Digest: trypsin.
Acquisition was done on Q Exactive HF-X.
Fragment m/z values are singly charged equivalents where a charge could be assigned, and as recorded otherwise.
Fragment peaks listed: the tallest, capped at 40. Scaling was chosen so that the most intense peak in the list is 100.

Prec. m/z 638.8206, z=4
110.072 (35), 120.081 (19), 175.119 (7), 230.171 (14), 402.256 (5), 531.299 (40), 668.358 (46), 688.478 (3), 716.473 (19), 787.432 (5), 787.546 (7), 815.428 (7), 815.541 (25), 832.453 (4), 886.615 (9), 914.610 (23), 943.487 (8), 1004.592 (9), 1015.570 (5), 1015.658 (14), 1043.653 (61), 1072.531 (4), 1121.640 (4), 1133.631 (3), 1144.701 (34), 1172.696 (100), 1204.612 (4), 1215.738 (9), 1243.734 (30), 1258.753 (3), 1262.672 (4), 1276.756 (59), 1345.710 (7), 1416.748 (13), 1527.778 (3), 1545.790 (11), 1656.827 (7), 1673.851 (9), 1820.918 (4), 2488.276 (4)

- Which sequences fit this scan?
  * (+229.16)-TAEHFQEAM(+15.99)EESK(+229.16)THFR (prob. 99%)

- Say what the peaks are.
  175.119 → y1+
1004.592 → y6+
1133.631 → y7+
1262.672 → y8+
402.256 → b2+
531.299 → b3+
668.358 → b4+
815.428 → b5+
943.487 → b6+
1072.531 → b7+
1345.710 → y9-CH4SO+
1416.748 → y10-CH4SO+
1545.790 → y11-CH4SO+
1673.851 → y12-CH4SO+
1820.918 → y13-CH4SO+
787.432 → a5+
110.072 → Imm-H
120.081 → Imm-F
230.171 → whole tag